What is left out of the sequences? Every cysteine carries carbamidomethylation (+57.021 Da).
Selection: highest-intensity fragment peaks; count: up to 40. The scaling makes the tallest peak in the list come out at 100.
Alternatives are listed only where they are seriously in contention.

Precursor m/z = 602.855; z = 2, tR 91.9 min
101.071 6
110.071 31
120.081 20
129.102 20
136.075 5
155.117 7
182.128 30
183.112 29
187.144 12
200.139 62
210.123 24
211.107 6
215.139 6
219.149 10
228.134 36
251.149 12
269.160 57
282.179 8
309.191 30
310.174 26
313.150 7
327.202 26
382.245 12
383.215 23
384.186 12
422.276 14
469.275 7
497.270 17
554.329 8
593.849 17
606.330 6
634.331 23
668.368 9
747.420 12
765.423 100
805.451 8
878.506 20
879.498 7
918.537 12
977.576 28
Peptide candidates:
1. QVVLPNTALHL | 99%
Modified residues: none
Chemical formula: C55H93N15O15
Calculated monoisotopic mass: 1203.6976 Da
Matched intensity: 79%
Backbone bonds with an ion: 7 of 10
Protein: Major vault protein (MVP, Q14764)
Position in protein: 113-123
Precursor neutral mass: 1203.695 Da
Order taken from the database: Q1-V2, T7-A8, H10-L11
Peaks accounted for:
* 101.071 = a1
* 110.071 = Imm-H
* 200.139 = a2
* 210.123 = b2-18
* 211.107 = b2-17
* 228.134 = b2
* 251.149 = y2-18
* 269.160 = y2
* 309.191 = b3-18
* 310.174 = b3-17
* 313.150 = int PNT
* 327.202 = b3
* 382.245 = y3
* 383.215 = y7^2
* 384.186 = int PNTA
* 422.276 = b4-18
* 497.270 = int PNTAL
* 554.329 = y5
* 593.849 = precursor-18^2
* 634.331 = int PNTALH
* 668.368 = y6
* 747.420 = y7-18
* 765.423 = y7
* 805.451 = b8-18
* 878.506 = y8
* 918.537 = b9-18
* 977.576 = y9

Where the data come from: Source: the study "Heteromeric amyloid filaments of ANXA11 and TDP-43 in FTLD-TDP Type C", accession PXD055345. The sample is from Homo sapiens. Sample conditions: material: prefrontal cortex, sarkosyl-insoluble filament extract; clinical group: FTLD-TDP type C; extract: sarkosyl-insoluble, chymotrypsin digest; fraction: 5. The proteins were cleaved with chymotrypsin. Measured on Q Exactive Plus (HCD).